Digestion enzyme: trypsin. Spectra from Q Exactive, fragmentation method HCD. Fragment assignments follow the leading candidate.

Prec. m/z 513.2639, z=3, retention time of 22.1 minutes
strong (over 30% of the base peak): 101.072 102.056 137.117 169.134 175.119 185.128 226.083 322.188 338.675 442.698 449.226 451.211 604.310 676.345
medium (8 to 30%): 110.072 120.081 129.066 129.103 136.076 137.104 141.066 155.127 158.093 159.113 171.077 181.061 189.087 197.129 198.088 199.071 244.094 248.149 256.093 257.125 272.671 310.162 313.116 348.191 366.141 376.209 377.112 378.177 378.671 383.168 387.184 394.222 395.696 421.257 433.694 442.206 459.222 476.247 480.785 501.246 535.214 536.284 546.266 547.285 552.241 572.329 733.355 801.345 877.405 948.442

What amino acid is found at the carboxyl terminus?
R, arginine.

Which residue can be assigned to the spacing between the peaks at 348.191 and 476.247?
The gap amounts to 128.056; the matching residue is glutamine (Q) at residue mass 128.059.

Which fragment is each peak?
* 185.128 = y1 +R[+10.0083]
* 348.191 = y2 +Y
* 476.247 = y3 +Q
* 547.285 = y4 +A
* 604.310 = y5 +G
* 733.355 = y6 +E
* 877.405 = y8 +GS
* 948.442 = y9 +A
* 394.222 = b3 +EK[+8.0142]Q
* 459.222 = y3-NH3
* 248.149 = b2-H2O
* 376.209 = b3-H2O
* 572.329 = b5-H2O
* 322.188 = b6-H2O^2
* 102.056 = a1
* 257.125 = int(GAQ)
* 101.072 = immonium Q
* 136.076 = immonium Y

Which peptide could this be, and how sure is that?
1) EK[+8.0142]QPVAGSEGAQYR[+10.0083] (0.99)

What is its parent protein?
Testin (TES, Q9UGI8, Homo sapiens), residues 133 to 146.

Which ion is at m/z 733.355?
What appears at m/z 733.355 is y6, namely the last 6 residues (EGAQYR), charge 1+.

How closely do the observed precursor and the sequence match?
Error +3.1 ppm vs. calculated m/z 513.2623.